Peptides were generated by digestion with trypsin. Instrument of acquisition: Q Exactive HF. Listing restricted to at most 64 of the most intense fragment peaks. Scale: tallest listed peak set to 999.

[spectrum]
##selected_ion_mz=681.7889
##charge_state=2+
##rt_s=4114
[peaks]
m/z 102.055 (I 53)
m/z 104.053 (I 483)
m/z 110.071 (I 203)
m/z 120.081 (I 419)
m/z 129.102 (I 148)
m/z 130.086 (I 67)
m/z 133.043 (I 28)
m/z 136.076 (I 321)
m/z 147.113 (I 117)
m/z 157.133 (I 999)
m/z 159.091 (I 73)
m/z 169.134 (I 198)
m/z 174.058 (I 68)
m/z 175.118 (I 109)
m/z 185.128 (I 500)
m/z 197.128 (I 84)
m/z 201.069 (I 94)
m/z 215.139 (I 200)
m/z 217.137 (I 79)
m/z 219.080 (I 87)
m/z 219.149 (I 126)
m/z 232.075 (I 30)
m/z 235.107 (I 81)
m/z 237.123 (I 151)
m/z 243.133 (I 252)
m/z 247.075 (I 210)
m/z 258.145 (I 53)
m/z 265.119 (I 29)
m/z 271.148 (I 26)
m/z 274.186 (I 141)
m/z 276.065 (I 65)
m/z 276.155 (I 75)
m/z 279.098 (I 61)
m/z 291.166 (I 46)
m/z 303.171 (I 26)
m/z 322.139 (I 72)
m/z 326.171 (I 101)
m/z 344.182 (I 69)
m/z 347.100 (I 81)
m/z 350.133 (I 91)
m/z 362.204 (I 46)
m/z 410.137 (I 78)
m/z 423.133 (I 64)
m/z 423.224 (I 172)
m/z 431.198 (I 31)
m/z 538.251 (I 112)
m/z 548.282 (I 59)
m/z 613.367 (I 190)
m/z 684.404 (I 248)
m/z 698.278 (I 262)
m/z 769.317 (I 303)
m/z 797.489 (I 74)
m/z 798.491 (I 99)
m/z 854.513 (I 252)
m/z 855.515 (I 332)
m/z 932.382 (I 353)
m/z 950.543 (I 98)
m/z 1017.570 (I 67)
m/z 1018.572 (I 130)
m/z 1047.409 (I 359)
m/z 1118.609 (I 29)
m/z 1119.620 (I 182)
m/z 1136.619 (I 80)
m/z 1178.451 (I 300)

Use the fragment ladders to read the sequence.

Neutral mass 1361.563 Da (precursor m/z 681.7889, 2+).

Series: y; read from: C-terminus; start: water plus a proton (19.018):
y1 147.113: +128.095 = K
y2 276.155: +129.042 = E
y3 423.224: +147.069 = F
y4 538.251: +115.027 = D
y5 698.278: +160.027 = C(+57.02)
y6 769.317: +71.039 = A
y7 932.382: +163.065 = Y
y8 1047.409: +115.027 = D
y9 1178.451: +131.042 = M
Final y -> MH+: 184.12 = perhaps A + L/I (order unknown)

b series, read from the N-terminus, beginning at a proton (1.007):
b2 185.128: +184.121 = perhaps A + L/I (order unknown)
b4 431.198: +246.070 = perhaps D + M (order unknown)

From these steps alone: <gap 184.121>MDYAC[Carbamidomethyl]DFEK.

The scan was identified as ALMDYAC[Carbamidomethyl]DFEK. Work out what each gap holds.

Gap 184.121 -> AL (184.121)
Total: 1361.563 Da calculated, 1361.563 Da from the precursor.

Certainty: 99%
Interpreted peaks: 147.113 [y1]; 276.155 [y2]; 423.224 [y3]; 538.251 [y4]; 698.278 [y5]; 769.317 [y6]; 932.382 [y7]; 1047.409 [y8]; 1178.451 [y9]; 185.128 [b2]; 431.198 [b4]; 129.102 [y1-18]; 130.086 [y1-17]; 258.145 [y2-18]; 157.133 [a2]; 219.080 [internal MD-28]; 232.075 [internal AC[Carbamidomethyl]]; 235.107 [internal YA]; 247.075 [internal MD]; 276.065 [internal C[Carbamidomethyl]D]; 279.098 [internal DY]; 347.100 [internal AC[Carbamidomethyl]D]; 350.133 [internal DYA]; 410.137 [internal MDY]; 423.133 [internal C[Carbamidomethyl]DF]; 102.055 [imm E]; 104.053 [imm M]; 120.081 [imm F]; 133.043 [imm C(cam)]; 136.076 [imm Y]